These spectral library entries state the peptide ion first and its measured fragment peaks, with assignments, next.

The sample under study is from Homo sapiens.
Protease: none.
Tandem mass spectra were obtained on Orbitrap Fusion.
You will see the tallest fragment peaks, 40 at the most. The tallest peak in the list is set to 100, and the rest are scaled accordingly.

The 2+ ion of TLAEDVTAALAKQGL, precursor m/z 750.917
129.102 2
173.481 6
187.144 6 a2
200.140 1
201.087 2
215.139 3 b2
244.129 2 internal TAA
286.175 1 b3
317.183 1 y3
428.250 1 y4-NH3
445.277 4 y4
516.315 2 y5
530.247 1 b5
655.440 2
700.432 3 y7
771.472 2 y8
872.519 3 y9
903.608 1
971.589 1 y10
973.778 1
1056.557 2 b11
1086.616 1 y11
1286.695 5 y13
1312.715 4 b13
1482.827 4
1500.826 100 precursor
Confidence: 0.99

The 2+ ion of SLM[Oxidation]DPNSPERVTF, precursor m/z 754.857
173.128 2 a2
173.486 2
263.069 2
267.133 1 y2
463.187 1 b4
741.874 1
748.399 4 y6
835.431 3 y7
899.460 1
1046.525 13 y9
1161.552 4 y10
1242.579 2 b11
1343.624 7 b12
1444.720 2
1508.705 100 precursor
Confidence: 0.99

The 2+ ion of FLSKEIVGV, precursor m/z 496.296
84.081 8 imm. K-NH3
86.096 19 imm. L/I
118.086 9 y1
120.081 37 imm. F
129.102 18
146.598 3
146.606 4
146.624 3
146.632 2
157.097 3 y2-H2O
173.128 2
175.108 22 y2
179.102 2
215.139 2
216.134 6 internal SK
233.165 27 a2
261.160 16 b2
274.176 4 y3
327.167 3 internal SKE-H2O
345.177 4 internal SKE
365.217 2
395.248 2
399.224 2 internal EIVG
430.266 2
458.261 7 internal LSKE
529.335 3
557.330 7
587.320 4 b5-H2O
605.330 6 b5
644.393 3 y6
718.414 15 b6
730.428 12
731.429 57 y7
799.472 2 b7-H2O
817.482 30 b7
844.513 5 y8
874.503 9 b8
973.572 16
974.501 4
991.582 100 precursor
Confidence: 0.99

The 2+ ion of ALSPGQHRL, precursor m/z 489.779
86.096 6 imm. L/I
110.071 3 imm. H
120.081 1
157.097 1
157.134 9 a2
185.128 5 b2
272.161 2 b3
315.177 2
371.167 1
425.263 3 y3
497.258 2
553.322 2 y4
590.291 1
594.312 4
607.275 2
610.343 9 y5
690.370 2 y6-NH3
707.395 34 y6
773.348 1
776.415 3 y7-H2O
791.359 1
794.424 24 y7
843.380 2
960.538 2
961.460 2
978.549 100 precursor
Confidence: 0.99

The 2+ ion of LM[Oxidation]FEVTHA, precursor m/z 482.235
86.096 19 imm. L/I
110.071 29 imm. H
116.070 6
120.080 3 imm. F
169.133 3
178.134 4
180.102 17
197.128 4 b2-CH4SO
213.123 43
223.155 13
227.114 9 y2
239.114 3
251.150 14
252.109 2
261.127 8 b2
277.118 3
328.162 4 y3
396.203 3
427.230 3 y4
449.262 3
529.241 21
556.273 4 y5
562.346 3
590.341 3
675.430 2
703.341 26 y6
703.424 12
786.379 5 y7-CH4SO
800.478 3
850.377 7 y7
874.414 2 b7
899.462 7
915.541 19
963.462 100 precursor
1005.491 4
1090.580 4
1118.575 7
1203.664 6
1214.640 3
1231.659 90
Confidence: 0.99